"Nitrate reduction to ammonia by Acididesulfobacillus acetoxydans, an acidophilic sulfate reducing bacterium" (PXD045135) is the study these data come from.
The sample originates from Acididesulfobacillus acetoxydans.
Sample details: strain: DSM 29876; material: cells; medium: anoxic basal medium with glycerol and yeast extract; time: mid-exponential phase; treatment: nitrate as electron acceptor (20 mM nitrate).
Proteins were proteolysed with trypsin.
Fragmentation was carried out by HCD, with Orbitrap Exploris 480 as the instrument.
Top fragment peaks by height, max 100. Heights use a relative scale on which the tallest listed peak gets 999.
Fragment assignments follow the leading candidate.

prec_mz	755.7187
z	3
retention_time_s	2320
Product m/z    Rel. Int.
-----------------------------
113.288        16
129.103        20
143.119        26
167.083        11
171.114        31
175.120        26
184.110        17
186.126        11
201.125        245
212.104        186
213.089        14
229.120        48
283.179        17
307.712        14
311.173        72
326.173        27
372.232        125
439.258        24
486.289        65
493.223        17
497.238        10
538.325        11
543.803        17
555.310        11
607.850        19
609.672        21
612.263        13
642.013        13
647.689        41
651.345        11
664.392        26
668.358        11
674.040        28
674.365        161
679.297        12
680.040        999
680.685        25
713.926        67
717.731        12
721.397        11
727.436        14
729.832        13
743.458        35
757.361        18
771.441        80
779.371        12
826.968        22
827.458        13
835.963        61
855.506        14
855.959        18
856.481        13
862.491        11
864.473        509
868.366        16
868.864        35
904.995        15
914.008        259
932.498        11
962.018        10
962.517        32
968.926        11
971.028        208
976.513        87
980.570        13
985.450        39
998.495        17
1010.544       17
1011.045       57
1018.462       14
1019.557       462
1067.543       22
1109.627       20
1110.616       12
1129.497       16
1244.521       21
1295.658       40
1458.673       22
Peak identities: 175.120 -> y1 +R | 985.450 -> y8 | 493.223 -> y8^2 | 1129.497 -> y10 +GS | 1244.521 -> y11 +D | 679.297 -> y12^2 +L | 1458.673 -> y13 +T | 729.832 -> y13^2 | 779.371 -> y14^2 +V | 998.495 -> y18^2 | 171.114 -> b2 +GI | 143.119 -> a2
Best hit: GIVPDLLVTLDGSPMNAEHMR - 90%
Modifications: none; Elemental formula: C97H161N27O31S2; Mass error: +2.2 ppm; Share of listed intensity explained: 5%; Cleavages seen: 9 of 20; Source protein: 6-hydroxymethylpterin diphosphokinase MptE-like (DEACI_2056, A0A8S0WI92); Species: Acididesulfobacillus acetoxydans